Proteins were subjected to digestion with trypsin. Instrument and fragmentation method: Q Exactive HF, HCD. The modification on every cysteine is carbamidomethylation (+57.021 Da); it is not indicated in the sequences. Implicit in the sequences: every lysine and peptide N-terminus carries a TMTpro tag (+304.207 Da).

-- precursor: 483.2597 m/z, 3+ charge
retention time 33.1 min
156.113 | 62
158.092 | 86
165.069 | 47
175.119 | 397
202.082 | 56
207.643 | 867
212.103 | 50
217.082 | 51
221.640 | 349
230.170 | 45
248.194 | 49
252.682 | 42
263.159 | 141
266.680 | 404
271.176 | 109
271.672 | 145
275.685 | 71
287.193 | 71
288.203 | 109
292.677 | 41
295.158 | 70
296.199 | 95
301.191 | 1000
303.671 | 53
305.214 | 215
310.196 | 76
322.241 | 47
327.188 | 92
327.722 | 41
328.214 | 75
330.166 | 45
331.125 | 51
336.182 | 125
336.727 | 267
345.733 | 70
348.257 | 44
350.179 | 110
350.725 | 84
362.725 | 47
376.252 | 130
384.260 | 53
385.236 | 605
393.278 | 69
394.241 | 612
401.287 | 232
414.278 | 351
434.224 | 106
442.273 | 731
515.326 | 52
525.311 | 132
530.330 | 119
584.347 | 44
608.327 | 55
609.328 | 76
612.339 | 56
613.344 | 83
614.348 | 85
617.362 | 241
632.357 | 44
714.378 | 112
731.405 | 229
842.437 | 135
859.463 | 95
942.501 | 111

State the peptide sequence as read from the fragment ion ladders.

From precursor m/z 483.2597 and charge 3+, the neutral mass comes to 1446.757 Da.

We read the y series from the C-terminus, starting from water plus a proton (19.018):
y1 175.119: +156.101 = R
y2 288.203: +113.084 = L/I
y3 401.287: +113.084 = L/I
y4 530.330: +129.043 = E
y5 617.362: +87.032 = S
y6 731.405: +114.043 = N
y7 859.463: +128.058 = Q
MH+ exceeds the last y ion by 588.30, corresponding to possibly H + M(+15.99), after taking off the terminal +304.21 (order not shown)

What the steps support is <gap 588.30>QNSELLR; they leave the rest open. Each L may be isoleucine.

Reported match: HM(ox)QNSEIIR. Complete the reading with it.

- (tmtpro)-HM(ox): calculated 588.301, observed 588.30
Total: 1446.757 Da calculated, 1446.757 Da from the precursor.

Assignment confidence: secure, 99%
Assignments: 158.092 y1-NH3 | 175.119 y1 | 221.640 b1++ | 271.176 y2-NH3 | 288.203 y2 | 295.158 b2++ | 305.214 whole tag | 330.166 int(SEI) | 331.125 int(NSE) | 350.179 b3-H2O++ | 384.260 y3-NH3 | 401.287 y3 | 414.278 a1 | 442.273 b1 | 525.311 b2-CH4SO | 530.330 y4 | 617.362 y5 | 714.378 y6-NH3 | 731.405 y6 | 842.437 y7-NH3 | 859.463 y7 | 942.501 y8-CH4SO